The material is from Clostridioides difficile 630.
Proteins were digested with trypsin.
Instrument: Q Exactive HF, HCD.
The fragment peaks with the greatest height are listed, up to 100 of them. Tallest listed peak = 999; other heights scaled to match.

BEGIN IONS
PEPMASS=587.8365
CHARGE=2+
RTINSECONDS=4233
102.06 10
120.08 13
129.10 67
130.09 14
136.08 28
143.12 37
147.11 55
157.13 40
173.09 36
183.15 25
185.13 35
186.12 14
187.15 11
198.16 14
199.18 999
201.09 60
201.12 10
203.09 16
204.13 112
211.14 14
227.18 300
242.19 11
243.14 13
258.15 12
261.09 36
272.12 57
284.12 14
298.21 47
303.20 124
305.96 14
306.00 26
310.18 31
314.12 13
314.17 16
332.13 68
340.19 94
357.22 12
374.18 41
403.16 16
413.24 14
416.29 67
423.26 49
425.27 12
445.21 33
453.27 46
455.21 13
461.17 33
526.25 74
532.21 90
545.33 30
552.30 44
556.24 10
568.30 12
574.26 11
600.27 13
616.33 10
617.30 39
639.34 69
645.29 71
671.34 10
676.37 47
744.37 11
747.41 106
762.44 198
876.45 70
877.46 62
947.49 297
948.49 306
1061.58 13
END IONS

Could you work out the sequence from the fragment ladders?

The 2+ precursor at m/z 587.8365 corresponds to a neutral mass of 1173.658 Da.

y series, reading in from the C-terminus, initial value water plus a proton (19.018):
y1 147.11: +128.09 = K
y2 310.18: +163.07 = Y
y3 423.26: +113.08 = L/I
y4 552.30: +129.04 = E
y6 762.44: +210.14 = possibly L/I + P (order not shown)
y7 877.46: +115.02 = D
y8 948.49: +71.03 = A
y9 1061.58: +113.09 = L/I
Between the last y ion and the whole peptide (MH+): 113.09 = L/I

b series, N-terminal residue first, counted from a proton (1.007):
b2 227.18: +226.17 = perhaps L/I + L/I
b3 298.21: +71.03 = A
b4 413.24: +115.03 = D

So far the sequence reads LLAD<gap 210.14>ELYK, with masses in place of the unread parts. Mass does not tell L from I, so L stands for either.

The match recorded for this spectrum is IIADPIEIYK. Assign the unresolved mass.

210.14 Da is PI, whose residues add up to 210.137.
Peptide mass: 1173.665 Da (calculated).

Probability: 0.90
Peak annotations:
- 102.06: immonium E
- 129.10: y(1)-H2O
- 130.09: y(1)-NH3
- 136.08: immonium Y
- 147.11: y(1)
- 157.13: internal-IA-CO
- 183.15: internal-PI-CO
- 185.13: internal-IA
- 199.18: a(2)
- 211.14: internal-PI
- 227.18: b(2)
- 243.14: internal-IE
- 284.12: internal-ADP
- 298.21: b(3)
- 310.18: y(2)
- 340.19: internal-PIE
- 413.24: b(4)
- 423.26: y(3)
- 453.27: internal-PIEI
- 455.21: internal-DPIE
- 552.30: y(4)
- 762.44: y(6)
- 877.46: y(7)
- 948.49: y(8)
- 1061.58: y(9)
Likely interfering peptide: LIAEAMEIVGK (2+, m/z 587.33): y(2) 204.13, y(3) 303.20, y(4) 416.29, y(5) 545.33, y(6) 676.37, y(7) 747.41, y(8) 876.45, y(9) 947.49